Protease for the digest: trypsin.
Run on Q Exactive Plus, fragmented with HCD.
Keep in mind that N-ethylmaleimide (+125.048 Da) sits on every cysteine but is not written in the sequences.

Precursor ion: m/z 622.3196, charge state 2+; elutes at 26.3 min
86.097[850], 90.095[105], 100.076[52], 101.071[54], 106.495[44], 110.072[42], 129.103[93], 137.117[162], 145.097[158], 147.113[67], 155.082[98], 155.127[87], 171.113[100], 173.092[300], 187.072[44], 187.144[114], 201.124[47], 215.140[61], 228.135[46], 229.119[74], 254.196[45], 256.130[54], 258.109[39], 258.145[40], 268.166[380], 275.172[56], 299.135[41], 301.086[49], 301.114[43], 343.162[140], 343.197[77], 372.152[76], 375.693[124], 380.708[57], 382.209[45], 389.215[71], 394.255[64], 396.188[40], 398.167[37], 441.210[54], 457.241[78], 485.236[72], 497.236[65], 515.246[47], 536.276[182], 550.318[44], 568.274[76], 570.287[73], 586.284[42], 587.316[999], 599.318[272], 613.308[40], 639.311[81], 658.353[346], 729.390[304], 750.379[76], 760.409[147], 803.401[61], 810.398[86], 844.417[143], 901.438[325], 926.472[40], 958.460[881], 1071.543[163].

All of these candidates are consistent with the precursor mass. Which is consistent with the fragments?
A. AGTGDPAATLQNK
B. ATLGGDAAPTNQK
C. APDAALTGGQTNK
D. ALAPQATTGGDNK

Answer: B (ATLGGDAAPTNQK).

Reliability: very strong, 99%
Annotated peaks:
y5: 587.316
y10: 958.460
imm(L/I): 86.097
b3-H2O: 268.166
y6: 658.353
y9: 901.438
y7: 729.390
b2: 173.092
y11^2+: 536.276
y11: 1071.543
a2: 145.097
y8: 844.417
internal LGGD: 343.162
internal TL-CO: 187.144
internal LG: 171.113
b2-H2O: 155.082
y1-H2O: 129.103
b8-H2O: 639.311
b4: 343.197
b7-H2O: 568.274
y5-NH3: 570.287
y3: 389.215
y1: 147.113
b6-H2O: 497.236
internal TL: 215.140
y2: 275.172
internal PTNQ: 441.210
imm(Q): 101.071
b6: 515.246
internal LGG: 228.135
b5-H2O: 382.209
internal DA: 187.072
internal GGDA: 301.114
b7: 586.284
y2-NH3: 258.145
precursor-H2O^2+: 613.308
internal DAA: 258.109